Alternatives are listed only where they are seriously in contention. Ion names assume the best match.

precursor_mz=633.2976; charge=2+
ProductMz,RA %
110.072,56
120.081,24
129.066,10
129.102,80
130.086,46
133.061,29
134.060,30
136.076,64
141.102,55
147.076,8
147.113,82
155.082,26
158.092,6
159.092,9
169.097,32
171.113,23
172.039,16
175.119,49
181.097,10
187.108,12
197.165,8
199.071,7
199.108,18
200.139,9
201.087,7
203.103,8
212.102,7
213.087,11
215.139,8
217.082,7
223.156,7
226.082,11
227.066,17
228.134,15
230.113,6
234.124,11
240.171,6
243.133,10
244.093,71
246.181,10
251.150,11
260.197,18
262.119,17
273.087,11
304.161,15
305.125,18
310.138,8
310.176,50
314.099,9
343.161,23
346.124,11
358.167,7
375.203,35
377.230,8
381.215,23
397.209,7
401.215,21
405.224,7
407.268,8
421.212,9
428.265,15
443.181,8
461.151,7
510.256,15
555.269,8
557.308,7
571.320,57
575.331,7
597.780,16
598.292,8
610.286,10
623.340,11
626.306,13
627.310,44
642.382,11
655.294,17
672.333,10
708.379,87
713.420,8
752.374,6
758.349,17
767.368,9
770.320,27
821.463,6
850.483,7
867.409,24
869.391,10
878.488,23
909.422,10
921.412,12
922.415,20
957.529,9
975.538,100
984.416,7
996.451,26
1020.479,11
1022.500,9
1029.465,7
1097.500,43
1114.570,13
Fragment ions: 147.113 = y1, 310.176 = y2, 381.215 = y3, 510.256 = y4, 623.340 = y5, 867.409 = y7, 996.451 = y8, 1097.500 = y9, 597.780 = y10++, 169.097 = b2, 129.102 = y1-H2O, 130.086 = y1-NH3, 141.102 = a2, 346.124 = int TED, 136.076 = immonium Y
Interpretation: APTEDELEAYK
Confidence: 99%
Elemental formula: C55H84N12O22 | Theoretical neutral mass: 1264.5823 Da | Mass error: -1.3 ppm | Intensity explained: 29% | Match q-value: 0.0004 | Precursor neutral mass: 1264.581 Da | Order taken from the database: D5-E6

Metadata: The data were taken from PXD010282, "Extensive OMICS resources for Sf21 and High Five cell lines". Organisms in this study: Spodoptera frugiperda and Trichoplusia ni. Sample details: strain: Sf21; material: cells; extract: tryptic peptides, high pH reversed-phase prefractionated; method: MaxQuant Andromeda peak list, HCD FTMS. Protein digestion was performed with trypsin. Fragment m/z values are singly charged equivalents where a charge could be assigned, and as recorded otherwise.